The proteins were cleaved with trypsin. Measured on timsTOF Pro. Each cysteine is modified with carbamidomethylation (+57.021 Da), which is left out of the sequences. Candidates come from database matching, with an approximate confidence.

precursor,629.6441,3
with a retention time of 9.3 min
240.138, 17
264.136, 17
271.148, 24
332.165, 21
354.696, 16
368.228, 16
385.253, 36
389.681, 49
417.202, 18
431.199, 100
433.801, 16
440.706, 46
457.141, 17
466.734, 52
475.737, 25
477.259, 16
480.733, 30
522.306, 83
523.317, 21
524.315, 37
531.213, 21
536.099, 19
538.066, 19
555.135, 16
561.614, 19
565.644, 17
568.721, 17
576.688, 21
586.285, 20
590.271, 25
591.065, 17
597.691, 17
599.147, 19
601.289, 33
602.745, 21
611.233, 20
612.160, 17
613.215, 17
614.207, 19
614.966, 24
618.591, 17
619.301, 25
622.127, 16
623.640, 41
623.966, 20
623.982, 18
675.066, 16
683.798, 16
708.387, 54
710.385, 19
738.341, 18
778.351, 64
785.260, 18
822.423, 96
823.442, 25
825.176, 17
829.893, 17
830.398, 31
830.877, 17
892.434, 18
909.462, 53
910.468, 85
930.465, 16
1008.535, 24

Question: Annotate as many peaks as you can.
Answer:
y3 +RPL: 385.253
y4 +H: 522.306
y5 +W: 708.387
y5++: 354.696
y6 +N: 822.423
y7 +S: 909.462
y8 +V: 1008.535
b3 +GGR: 271.148
b7++: 332.165
b8 +D: 778.351
b8++: 389.681
b12++: 590.271
b15++ +WHR: 829.893
y3-NH3: 368.228
y7-NH3: 892.434
b9-H2O++: 431.199
b10-H2O++: 480.733
p-H2O+++: 623.640
p-NH3+++: 623.966
b15++ 13C: 830.398

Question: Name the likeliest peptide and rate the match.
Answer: GGRPHGTDTVSNWHRPL [0.99]

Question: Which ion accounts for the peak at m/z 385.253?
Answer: m/z 385.253 represents y3, namely the last 3 residues (RPL), charge 1+.